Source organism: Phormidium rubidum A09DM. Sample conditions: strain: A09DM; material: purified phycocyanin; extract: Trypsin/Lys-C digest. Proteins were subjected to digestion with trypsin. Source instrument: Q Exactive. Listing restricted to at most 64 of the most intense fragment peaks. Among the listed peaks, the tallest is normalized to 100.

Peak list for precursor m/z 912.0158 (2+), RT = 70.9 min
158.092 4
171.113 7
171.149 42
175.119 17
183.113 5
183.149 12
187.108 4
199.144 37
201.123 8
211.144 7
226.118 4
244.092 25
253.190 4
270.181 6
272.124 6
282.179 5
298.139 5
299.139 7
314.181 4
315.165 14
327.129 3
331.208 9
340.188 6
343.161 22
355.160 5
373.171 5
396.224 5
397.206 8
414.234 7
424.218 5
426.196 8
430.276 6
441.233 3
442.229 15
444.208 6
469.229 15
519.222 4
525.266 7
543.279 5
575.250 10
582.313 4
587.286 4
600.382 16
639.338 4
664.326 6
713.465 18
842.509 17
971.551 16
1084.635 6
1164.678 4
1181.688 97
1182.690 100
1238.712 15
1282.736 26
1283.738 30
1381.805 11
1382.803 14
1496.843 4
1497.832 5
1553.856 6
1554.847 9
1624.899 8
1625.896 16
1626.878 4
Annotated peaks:
mz,ion
158.092,y1-NH3
171.113,internal-VA
171.149,a2
175.119,y1
183.113,internal-VT-H2O
183.149,internal-PI-CO
199.144,b2
201.123,internal-VT
211.144,internal-PI
244.092,internal-AGD
270.181,b3
272.124,internal-GDV
314.181,y3-NH3
331.208,y3
340.188,internal-PIE
343.161,internal-VAGD
373.171,internal-GDVT
414.234,a5
424.218,b5-H2O
430.276,y4
441.233,internal-TPIE
442.229,b5
469.229,internal-PIEE
582.313,internal-PIEEI
600.382,y6
639.338,internal-PIEEIG
713.465,y7
842.509,y8
971.551,y9
1084.635,y10
1181.688,y11
1182.690,y11 isotope
1282.736,y12
1283.738,y12 isotope
1381.805,y13
1382.803,y13 isotope
1496.843,y14
1553.856,y15
1554.847,y15 isotope
1624.899,y16
1625.896,y16 isotope
Sequence: VVAGDVTPIEEIGLVGVR
Confidence: 0.99
PTMs: none | Precursor error: -1.6 ppm | Share of listed intensity explained: 83% | Backbone bonds with an ion: 14 of 17 | Observed mass: 1822.017 Da | Specificity: one end was not made by the enzyme | Order not fixed by the main ion series: G13-L14, G16-V17